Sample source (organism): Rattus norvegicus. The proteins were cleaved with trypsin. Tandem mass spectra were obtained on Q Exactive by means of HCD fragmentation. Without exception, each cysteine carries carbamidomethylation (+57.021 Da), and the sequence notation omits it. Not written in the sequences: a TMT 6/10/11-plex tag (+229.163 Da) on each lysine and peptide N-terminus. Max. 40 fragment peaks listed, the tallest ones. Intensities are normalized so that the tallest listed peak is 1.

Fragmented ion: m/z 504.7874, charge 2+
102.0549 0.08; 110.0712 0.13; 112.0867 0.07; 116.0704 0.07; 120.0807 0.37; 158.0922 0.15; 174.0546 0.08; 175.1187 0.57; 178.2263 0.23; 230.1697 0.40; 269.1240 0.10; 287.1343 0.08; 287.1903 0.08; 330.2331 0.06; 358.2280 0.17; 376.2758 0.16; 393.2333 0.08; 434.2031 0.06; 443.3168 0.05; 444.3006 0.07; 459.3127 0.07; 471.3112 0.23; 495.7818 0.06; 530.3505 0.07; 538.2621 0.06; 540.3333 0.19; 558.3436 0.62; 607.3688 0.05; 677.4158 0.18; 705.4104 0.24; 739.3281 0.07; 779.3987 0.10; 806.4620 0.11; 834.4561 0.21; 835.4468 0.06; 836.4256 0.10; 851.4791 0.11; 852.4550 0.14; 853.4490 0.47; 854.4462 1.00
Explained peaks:
175.1187 → y1 +R
538.2621 → y4 +SFE
287.1903 → b1 +G
358.2280 → b2 +A
471.3112 → b3 +L
558.3436 → b4 +S
705.4104 → b5 +F
834.4561 → b6 +E
158.0922 → y1-17
287.1343 → y2-17
434.2031 → y3-17
540.3333 → b4-18
330.2331 → a2
443.3168 → a3
530.3505 → a4
677.4158 → a5
806.4620 → a6
495.7818 → precursor-18^2
102.0549 → immonium E
112.0867 → immonium R-17
120.0807 → immonium F
230.1697 → intact tag
ID: GALSFER
Confidence: 0.99
PTMs: only the fixed ones | Chemical formula: C42[13C]4H74N11[15N]O13 | Monoisotopic mass: 1007.5603 Da | Precursor mass error: -0.0 ppm | Intensity explained: 57% | Backbone bonds with an ion: 6 of 6 | From protein: WD and tetratricopeptide repeats protein 1 (Wdtc1, A6ISW4) | Protein positions: 19-25 | Organism: Rattus norvegicus | Order not fixed by the main ion series: none